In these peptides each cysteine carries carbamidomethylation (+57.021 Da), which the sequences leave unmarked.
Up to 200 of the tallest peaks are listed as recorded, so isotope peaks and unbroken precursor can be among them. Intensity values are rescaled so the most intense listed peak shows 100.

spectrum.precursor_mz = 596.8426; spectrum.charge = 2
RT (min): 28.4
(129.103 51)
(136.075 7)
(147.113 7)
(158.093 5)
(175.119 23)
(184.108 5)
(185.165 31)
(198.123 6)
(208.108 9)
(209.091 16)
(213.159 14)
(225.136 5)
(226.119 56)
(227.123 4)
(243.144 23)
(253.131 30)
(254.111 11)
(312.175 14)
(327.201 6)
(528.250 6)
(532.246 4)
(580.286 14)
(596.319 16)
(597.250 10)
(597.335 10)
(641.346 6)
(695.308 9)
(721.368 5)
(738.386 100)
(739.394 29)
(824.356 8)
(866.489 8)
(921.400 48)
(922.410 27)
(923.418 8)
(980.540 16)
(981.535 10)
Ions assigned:
175.119 y1 +R
312.175 y2 +H
528.250 y4 +SE
641.346 y5 +I
738.386 y6 +P
866.489 y7 +K
980.540 y8 +N
213.159 b2 +VI
327.201 b3 +N
158.093 y1-NH3
721.368 y6-NH3
185.165 a2
243.144 int. NK
739.394 y6 iso1
981.535 y8 iso1
Putative IDs:
1) VINKPISEHR, high, 99%
Modified residues: none | Chemical formula: C52H89N17O15 | Intensity explained: 45% | Species: Rattus norvegicus | Measured neutral mass: 1191.671 Da | Order not shown by the fragments: V1-I2, S7-E8

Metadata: The origin of the sample is Rattus norvegicus. The sample: material: neonatal cardiomyocyte and sympathetic neuron co-culture cells; treatment: co-culture with sympathetic stellate neurons. Peptides were produced with trypsin as the protease. Source instrument: Q Exactive.